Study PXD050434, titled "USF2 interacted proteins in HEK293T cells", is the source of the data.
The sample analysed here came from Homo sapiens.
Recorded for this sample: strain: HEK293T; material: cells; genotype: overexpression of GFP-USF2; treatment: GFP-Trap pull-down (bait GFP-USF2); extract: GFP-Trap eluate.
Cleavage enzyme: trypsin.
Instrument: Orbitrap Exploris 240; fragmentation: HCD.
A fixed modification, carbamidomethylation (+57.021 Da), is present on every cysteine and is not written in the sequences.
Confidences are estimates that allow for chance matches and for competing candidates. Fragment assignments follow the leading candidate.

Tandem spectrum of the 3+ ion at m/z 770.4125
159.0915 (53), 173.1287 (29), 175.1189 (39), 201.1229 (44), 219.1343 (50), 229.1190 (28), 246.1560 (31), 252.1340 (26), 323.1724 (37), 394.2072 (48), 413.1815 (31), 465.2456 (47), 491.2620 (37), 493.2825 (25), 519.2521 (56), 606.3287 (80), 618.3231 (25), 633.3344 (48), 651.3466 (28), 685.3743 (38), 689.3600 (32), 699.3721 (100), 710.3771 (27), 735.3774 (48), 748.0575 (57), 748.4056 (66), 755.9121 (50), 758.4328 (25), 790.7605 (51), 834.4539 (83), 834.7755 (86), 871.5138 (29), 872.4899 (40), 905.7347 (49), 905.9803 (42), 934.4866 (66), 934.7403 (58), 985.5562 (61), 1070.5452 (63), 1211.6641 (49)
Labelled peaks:
  219.1343 y_2
  323.1724 b_6²⁺
  758.4328 b_7
  871.5138 b_8
  985.5562 b_9
  493.2825 b_9²⁺
  1211.6641 b_11
  606.3287 b_11²⁺
  699.3721 b_12²⁺
  755.9121 b_13²⁺
  201.1229 y_2-H2O
  413.1815 internal PEW
  159.0915 imm. W
Candidate sequences:
  AVVHTHLLNPEWLVNYFGSL (90%)
PTMs: none; Share of listed intensity explained: 34%; Backbone bonds with an ion: 8 of 19; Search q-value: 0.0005; Observed mass: 2308.216 Da; Residues the ladder does not order: A1-H6, P10-E11, V14-G18, S19-L20